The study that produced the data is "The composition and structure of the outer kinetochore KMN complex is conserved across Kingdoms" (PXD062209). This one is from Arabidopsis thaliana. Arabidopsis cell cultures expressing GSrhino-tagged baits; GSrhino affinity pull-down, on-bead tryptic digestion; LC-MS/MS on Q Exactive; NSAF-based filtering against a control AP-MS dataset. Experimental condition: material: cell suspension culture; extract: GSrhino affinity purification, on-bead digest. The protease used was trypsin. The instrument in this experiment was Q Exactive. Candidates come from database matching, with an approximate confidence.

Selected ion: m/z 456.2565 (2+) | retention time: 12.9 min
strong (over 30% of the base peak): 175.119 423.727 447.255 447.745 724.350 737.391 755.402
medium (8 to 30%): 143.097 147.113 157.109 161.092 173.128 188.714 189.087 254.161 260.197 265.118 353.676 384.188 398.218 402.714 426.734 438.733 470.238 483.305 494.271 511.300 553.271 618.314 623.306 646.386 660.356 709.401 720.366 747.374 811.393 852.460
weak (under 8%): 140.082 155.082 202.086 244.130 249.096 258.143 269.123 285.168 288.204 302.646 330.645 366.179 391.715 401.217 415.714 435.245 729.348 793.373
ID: RKEPEPR (long shot, 30%)
Measured neutral mass: 910.498 Da
What each peak is: y1-18 157.109; y1 175.119; y2-18 254.161; y3-17 384.188; y3 401.217; parent-18^2 447.255; parent-17^2 447.745; a4 483.305; b4-17 494.271; b4 511.300; b5-17 623.306; a6 709.401; b6-17 720.366; b6 737.391; y6 755.402